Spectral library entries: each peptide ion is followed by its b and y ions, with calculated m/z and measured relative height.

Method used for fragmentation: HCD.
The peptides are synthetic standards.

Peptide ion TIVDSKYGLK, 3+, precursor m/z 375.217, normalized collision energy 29
147.1128	30 = y1
215.1390	41 = b2
260.1969	4 = y2
304.6920	3 = y5²⁺
314.2074	1 = b3
317.2183	16 = y3
348.2080	71 = y6²⁺
405.7214	46 = y7²⁺
429.2344	3 = b4
455.2556	100 = y8²⁺
480.2816	46 = y4
511.7977	10 = y9²⁺
608.3766	11 = y5
695.4086	52 = y6
810.4356	77 = y7
909.5040	7 = y8

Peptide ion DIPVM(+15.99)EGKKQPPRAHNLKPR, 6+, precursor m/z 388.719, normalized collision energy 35
136.5895	3 = y2²⁺
175.1190	84 = y1
200.6370	2 = y3²⁺
229.1183	14 = b2
272.1717	100 = y2
314.2005	8 = y5²⁺
326.1711	1 = b3
382.7299	3 = y6²⁺
395.9036	13 = y10³⁺
400.2667	43 = y3
418.2485	5 = y7²⁺
481.2881	8 = y12³⁺
498.2695	2 = b13³⁺
513.3508	17 = y4
542.9936	10 = y14³⁺
544.8254	17 = y9²⁺
586.0078	9 = y15³⁺
593.3518	78 = y10²⁺
627.3937	6 = y5
635.0196	6 = y16³⁺
657.3811	20 = y11²⁺
721.4286	14 = y12²⁺
813.9868	3 = y14²⁺

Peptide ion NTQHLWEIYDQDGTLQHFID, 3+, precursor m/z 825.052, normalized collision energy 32
134.0448	5 = y1
216.0979	6 = b2
247.1288	7 = y2
344.1565	2 = b3
390.6930	2 = b6²⁺
394.1973	3 = y3
437.2269	3 = y7²⁺
455.2143	11 = b7²⁺
481.2154	21 = b4
511.7563	3 = b8²⁺
531.2562	22 = y4
594.2994	47 = b5
659.3148	8 = y5
772.3988	9 = y6
780.3787	32 = b6
851.3788	2 = b14²⁺
873.4465	4 = y7
909.4213	100 = b7
930.4680	18 = y8
1022.5054	61 = b8
1040.4796	5 = b17²⁺
1045.4949	14 = y9
1170.5558	2 = b19²⁺
1185.5687	11 = b9
1288.5804	8 = y11
1300.5957	9 = b10
1451.6438	4 = y12

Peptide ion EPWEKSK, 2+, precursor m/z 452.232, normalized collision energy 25
147.1128	74 = y1
227.1026	6 = b2
234.1448	59 = y2
339.1845	43 = y5²⁺
362.2398	68 = y3
387.7109	70 = y6²⁺
491.2824	76 = y4
677.3617	100 = y5
757.3515	37 = b6

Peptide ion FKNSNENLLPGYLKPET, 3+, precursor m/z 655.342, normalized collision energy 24
120.0655	4 = y1
276.1707	3 = b2
346.1609	5 = y3
375.7053	1 = y6²⁺
417.6907	6 = b7²⁺
452.7424	100 = y8²⁺
474.2327	16 = b8²⁺
509.2844	5 = y9²⁺
530.7747	7 = b9²⁺
579.3011	1 = b10²⁺
587.3399	4 = y5
689.3435	1 = b12²⁺
720.3311	2 = b6
750.4033	4 = y6
807.4247	9 = y7
834.3741	8 = b7
904.4775	85 = y8
922.9807	2 = b16²⁺
947.4581	26 = b8
1017.5615	2 = y9
1060.5422	24 = b9

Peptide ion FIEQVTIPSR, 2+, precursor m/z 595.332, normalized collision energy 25
175.1190	6 = y1
261.1598	87 = b2
262.1510	1 = y2
359.2037	81 = y3
390.2024	18 = b3
400.7349	3 = y7²⁺
465.2562	17 = y8²⁺
472.2878	25 = y4
518.2609	18 = b4
521.7982	2 = y9²⁺
573.3355	100 = y5
617.3293	18 = b5
672.4039	47 = y6
718.3770	4 = b6
800.4625	42 = y7
831.4611	1 = b7
929.5051	90 = y8

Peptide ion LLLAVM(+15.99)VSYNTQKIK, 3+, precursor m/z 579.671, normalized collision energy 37
147.1128	23 = y1
227.1754	82 = b2
260.1969	15 = y2
340.2595	7 = b3
388.2918	13 = y3
411.2966	3 = b4
491.2718	7 = y8²⁺
516.3504	10 = y4
614.3237	22 = y10²⁺
617.3981	13 = y5
663.8579	12 = y11²⁺
699.3765	8 = y12²⁺
731.4410	25 = y6
739.4078	4 = b13²⁺
755.9185	3 = y13²⁺
894.5043	38 = y7
981.5364	100 = y8
1080.6047	56 = y9
1227.6401	14 = y10

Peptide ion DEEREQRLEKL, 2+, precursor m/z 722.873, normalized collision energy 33
245.0768	8 = b2
260.1969	12 = y2
472.2150	10 = b7²⁺
502.3235	3 = y4
528.7571	5 = b8²⁺
530.2205	5 = b4
536.3171	23 = y8²⁺
593.2784	31 = b9²⁺
600.8384	81 = y9²⁺
657.3259	65 = b10²⁺
659.2631	13 = b5
665.3597	100 = y10²⁺
786.4832	8 = y6
915.5258	8 = y7

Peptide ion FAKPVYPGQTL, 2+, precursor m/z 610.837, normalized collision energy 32
132.1019	18 = y1
219.1128	11 = b2
233.1496	76 = y2
347.2078	11 = b3
353.6998	2 = b6²⁺
361.2082	7 = y3
402.2262	2 = b7²⁺
430.7369	4 = b8²⁺
444.2605	6 = b4
494.7662	5 = b9²⁺
515.2824	78 = y5
543.3289	22 = b5
545.2900	5 = b10²⁺
678.3457	20 = y6
706.3923	100 = b6
777.4141	2 = y7
803.4450	4 = b7
860.4665	21 = b8
874.4669	7 = y8
988.5251	30 = b9
1002.5618	10 = y9
1073.5990	3 = y10
1089.5728	4 = b10

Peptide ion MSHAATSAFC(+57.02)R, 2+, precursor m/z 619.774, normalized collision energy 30
175.1190	16 = y1
219.0798	5 = b2
356.1387	33 = b3
427.1758	19 = b4
498.2129	13 = b5
510.7376	84 = y9²⁺
553.2551	7 = y4
554.2537	17 = y10²⁺
640.2872	19 = y5
741.3348	48 = y6
812.3719	87 = y7
883.4091	100 = y8
1020.4680	5 = y9

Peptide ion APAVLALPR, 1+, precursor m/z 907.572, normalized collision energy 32
175.1190	32 = y1
272.1717	50 = y2
339.2027	23 = b4
452.2867	63 = b5
523.3239	100 = b6
636.4079	56 = b7

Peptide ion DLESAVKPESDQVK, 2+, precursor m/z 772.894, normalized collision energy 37
147.1128	49 = y1
229.1183	65 = b2
246.1812	16 = y2
358.1609	29 = b3
374.2398	10 = y3
445.1929	14 = b4
516.2300	19 = b5
576.2988	9 = y5
705.3414	9 = y6
802.3941	100 = y7
930.4891	32 = y8
1029.5575	11 = y9